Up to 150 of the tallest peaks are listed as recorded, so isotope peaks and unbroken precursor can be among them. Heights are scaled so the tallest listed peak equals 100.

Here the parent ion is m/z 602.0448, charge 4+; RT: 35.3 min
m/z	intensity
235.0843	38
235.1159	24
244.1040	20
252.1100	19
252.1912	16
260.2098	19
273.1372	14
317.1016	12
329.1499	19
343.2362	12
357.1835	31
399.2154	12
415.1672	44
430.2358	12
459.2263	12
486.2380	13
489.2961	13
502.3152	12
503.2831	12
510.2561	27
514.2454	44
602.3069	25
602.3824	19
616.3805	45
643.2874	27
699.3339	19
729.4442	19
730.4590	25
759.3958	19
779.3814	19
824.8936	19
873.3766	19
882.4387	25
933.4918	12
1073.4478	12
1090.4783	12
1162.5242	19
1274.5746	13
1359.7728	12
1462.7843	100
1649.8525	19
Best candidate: NHYVEGGDAGNRENYINELIK
ID confidence: 99%
Chemical formula: C103H157N31O36 | Calculated monoisotopic mass: 2404.1408 Da | Precursor mass error: +3.9 ppm | Share of listed intensity explained: 45% | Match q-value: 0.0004
Peak labels:
mz,ion
502.3152,y4
616.3805,y5
729.4442,y6
1462.7843,y12
824.8936,y14++
252.1100,b2
415.1672,b3
514.2454,b4
643.2874,b5
1073.4478,b19++
235.0843,b2-NH3
486.2380,a4
399.2154,internal AGNR

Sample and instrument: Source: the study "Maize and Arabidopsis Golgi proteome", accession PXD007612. Species in the dataset: Arabidopsis thaliana and Zea mays. The proteins were cleaved with trypsin. The experiment used TripleTOF 5600 as its mass spectrometer.